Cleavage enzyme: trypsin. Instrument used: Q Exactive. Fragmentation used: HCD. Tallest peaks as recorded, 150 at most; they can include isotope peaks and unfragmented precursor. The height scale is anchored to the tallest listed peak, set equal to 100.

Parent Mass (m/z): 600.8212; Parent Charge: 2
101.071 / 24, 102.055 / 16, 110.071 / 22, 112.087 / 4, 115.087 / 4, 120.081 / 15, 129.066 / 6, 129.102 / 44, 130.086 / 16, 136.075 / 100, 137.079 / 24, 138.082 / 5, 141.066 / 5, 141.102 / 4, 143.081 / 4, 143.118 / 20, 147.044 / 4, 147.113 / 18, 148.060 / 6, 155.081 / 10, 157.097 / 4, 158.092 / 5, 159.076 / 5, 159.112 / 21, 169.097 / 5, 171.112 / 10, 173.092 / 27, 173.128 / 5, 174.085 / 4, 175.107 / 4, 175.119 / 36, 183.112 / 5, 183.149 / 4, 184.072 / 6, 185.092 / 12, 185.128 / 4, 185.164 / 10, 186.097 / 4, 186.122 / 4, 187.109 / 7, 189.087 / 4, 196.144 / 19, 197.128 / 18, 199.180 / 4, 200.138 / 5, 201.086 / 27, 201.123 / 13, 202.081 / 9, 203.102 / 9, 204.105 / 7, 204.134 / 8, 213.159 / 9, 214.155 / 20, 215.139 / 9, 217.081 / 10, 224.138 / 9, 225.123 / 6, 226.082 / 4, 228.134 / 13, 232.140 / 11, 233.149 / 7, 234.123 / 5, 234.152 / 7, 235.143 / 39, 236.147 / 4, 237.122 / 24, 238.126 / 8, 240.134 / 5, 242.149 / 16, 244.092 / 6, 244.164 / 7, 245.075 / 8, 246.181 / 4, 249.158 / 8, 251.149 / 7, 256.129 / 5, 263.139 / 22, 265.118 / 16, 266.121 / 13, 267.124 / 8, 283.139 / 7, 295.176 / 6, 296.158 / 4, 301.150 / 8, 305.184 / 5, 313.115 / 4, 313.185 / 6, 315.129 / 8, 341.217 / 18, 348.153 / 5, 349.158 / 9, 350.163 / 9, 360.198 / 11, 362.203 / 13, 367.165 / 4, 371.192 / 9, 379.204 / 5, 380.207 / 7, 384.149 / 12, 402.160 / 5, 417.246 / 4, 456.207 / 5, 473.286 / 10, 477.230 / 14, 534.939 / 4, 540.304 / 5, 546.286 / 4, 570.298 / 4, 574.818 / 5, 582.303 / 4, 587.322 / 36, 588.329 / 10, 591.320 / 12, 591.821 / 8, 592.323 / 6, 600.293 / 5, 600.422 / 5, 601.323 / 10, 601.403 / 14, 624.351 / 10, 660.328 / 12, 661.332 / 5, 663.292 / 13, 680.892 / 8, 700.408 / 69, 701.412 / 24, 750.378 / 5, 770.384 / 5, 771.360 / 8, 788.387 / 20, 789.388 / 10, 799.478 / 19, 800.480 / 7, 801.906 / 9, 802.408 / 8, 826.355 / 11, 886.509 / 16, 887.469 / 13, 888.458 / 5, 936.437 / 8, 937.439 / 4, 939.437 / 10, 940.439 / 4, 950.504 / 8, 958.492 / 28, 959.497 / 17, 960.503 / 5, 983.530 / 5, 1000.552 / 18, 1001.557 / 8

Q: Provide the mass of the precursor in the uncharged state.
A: First m/z − 1.00728, then × 2: 1199.628 Da.

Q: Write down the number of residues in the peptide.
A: 11 residues long.

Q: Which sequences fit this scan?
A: AENSVLNLQGR (confidence 0.99)

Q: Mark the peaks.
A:
| m/z | ion |
|---|---|
| 101.071 | immonium Q |
| 102.055 | immonium E |
| 112.087 | immonium R-NH3 |
| 158.092 | y1-NH3 |
| 173.092 | a2 |
| 175.119 | y1 |
| 201.086 | b2 |
| 232.140 | y2 |
| 283.139 | NSV-H2O internal |
| 301.150 | NSV internal |
| 315.129 | b3 |
| 341.217 | LNL internal |
| 360.198 | y3 |
| 384.149 | b4-H2O |
| 402.160 | b4 |
| 473.286 | y4 |
| 570.298 | y5-NH3 |
| 587.322 | y5 |
| 588.329 | y5 isotope |
| 700.408 | y6 |
| 701.412 | y6 isotope |
| 799.478 | y7 |
| 800.480 | y7 isotope |
| 886.509 | y8 |
| 983.530 | y9-NH3 |
| 1000.552 | y9 |
| 1001.557 | y9 isotope |

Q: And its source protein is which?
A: Vesicle-fusing ATPase 2 (Nsf2, P54351), residues 193 to 203.

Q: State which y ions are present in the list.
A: y1, y2, y3, y4, y5, y6, y7, y8 and y9.

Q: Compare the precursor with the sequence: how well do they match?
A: The mass error is +1.7 ppm, as the calculated m/z is 600.8202.